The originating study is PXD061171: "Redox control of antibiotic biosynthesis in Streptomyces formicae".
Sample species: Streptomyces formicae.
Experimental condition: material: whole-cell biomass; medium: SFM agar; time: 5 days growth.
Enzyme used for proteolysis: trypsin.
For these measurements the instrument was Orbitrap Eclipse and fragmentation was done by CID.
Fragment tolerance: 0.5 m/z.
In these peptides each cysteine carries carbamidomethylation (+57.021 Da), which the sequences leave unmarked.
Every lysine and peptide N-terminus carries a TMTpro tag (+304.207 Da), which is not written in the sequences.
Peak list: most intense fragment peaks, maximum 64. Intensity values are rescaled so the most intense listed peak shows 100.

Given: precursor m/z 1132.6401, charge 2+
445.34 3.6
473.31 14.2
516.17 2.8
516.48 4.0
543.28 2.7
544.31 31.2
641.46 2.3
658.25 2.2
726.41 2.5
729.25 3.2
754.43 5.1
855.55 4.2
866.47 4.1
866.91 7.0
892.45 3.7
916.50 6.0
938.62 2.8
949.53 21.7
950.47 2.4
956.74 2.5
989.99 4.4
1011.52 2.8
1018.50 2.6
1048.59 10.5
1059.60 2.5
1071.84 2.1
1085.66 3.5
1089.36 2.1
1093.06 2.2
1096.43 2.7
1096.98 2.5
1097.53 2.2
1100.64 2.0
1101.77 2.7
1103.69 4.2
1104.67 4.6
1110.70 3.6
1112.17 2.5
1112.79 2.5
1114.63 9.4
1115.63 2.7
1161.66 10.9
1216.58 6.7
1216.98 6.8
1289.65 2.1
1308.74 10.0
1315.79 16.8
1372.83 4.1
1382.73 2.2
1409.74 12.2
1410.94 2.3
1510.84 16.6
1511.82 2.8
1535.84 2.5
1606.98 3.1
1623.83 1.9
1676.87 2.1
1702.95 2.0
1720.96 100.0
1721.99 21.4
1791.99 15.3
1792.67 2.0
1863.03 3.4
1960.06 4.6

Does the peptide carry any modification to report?
Nope.

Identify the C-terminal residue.
The residue is arginine (R).

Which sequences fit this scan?
PAAPLTTFLVGYAAAQAAAR, probability 99%

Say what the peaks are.
658.25 y7 | 892.45 y9 | 949.53 y10 | 1048.59 y11 | 1161.66 y12 | 1308.74 y13 | 1409.74 y14 | 1510.84 y15 | 1623.83 y16 | 1720.96 y17 | 1791.99 y18 | 1863.03 y19 | 473.31 b2 | 544.31 b3 | 641.46 b4 | 754.43 b5 | 855.55 b6 | 956.74 b7 | 1103.69 b8 | 1315.79 b10 | 1372.83 b11 | 1535.84 b12 | 1606.98 b13 | 1702.95 y17-H2O | 938.62 b7-H2O | 1085.66 b8-H2O | 445.34 a2 | 726.41 a5 | 950.47 y10 M+1 | 1410.94 y14 M+1 | 1511.82 y15 M+1 | 1721.99 y17 M+1